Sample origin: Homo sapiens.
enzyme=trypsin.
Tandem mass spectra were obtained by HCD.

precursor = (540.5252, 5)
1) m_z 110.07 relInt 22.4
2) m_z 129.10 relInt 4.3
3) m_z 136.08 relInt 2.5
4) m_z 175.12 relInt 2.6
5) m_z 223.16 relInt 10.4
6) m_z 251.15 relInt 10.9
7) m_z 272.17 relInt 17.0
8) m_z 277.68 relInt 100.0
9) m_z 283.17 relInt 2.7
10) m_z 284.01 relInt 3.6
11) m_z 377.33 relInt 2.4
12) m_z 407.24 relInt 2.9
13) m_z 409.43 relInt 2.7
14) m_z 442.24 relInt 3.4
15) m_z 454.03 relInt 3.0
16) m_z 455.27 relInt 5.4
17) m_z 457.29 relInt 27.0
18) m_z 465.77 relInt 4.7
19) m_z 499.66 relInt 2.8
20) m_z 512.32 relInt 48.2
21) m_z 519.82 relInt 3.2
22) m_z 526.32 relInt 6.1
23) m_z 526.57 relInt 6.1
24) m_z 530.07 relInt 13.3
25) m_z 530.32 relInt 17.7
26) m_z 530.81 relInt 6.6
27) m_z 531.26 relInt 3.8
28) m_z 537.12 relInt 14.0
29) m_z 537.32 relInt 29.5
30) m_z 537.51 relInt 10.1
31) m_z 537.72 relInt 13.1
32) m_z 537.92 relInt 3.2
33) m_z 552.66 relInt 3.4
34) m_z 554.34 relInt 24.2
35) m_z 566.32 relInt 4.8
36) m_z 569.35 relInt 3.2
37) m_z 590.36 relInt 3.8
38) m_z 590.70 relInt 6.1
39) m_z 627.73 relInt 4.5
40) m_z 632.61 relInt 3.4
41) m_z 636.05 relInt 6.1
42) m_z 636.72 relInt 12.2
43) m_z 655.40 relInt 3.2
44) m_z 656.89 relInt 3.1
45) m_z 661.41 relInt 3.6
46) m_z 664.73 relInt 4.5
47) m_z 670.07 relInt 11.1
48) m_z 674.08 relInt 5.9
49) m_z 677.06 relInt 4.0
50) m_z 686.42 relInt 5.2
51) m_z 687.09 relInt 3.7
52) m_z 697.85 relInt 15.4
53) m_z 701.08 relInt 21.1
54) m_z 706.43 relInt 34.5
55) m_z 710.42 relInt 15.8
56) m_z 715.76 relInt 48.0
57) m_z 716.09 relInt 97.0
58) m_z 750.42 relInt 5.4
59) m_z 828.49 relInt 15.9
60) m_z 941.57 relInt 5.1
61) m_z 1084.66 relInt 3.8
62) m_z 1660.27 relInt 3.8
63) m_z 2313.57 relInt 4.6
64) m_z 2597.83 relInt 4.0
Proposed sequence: IRAGGPQLHLVIRRPLETHPGKPR 0.90
Mods: none
Matched intensity: 63%
Bond coverage: 11 of 23
Species: Homo sapiens
Observed mass: 2697.590 Da
Fragment annotation:
175.12: y1
272.17: y2
457.29: y4
554.34: y5
277.68: y5++
566.32: y10++
828.49: y14++
552.66: y14+++
590.36: y15+++
636.05: y16+++
455.27: b5
465.77: b9++
706.43: b13++
670.07: b18+++
715.76: b19+++
537.32: y5-NH3
537.12: precursor-NH3^5
223.16: int. LH-CO
251.15: int. LH
283.17: int. PGK
110.07: H immonium
590.70: y15+++ iso1
716.09: b19+++ iso1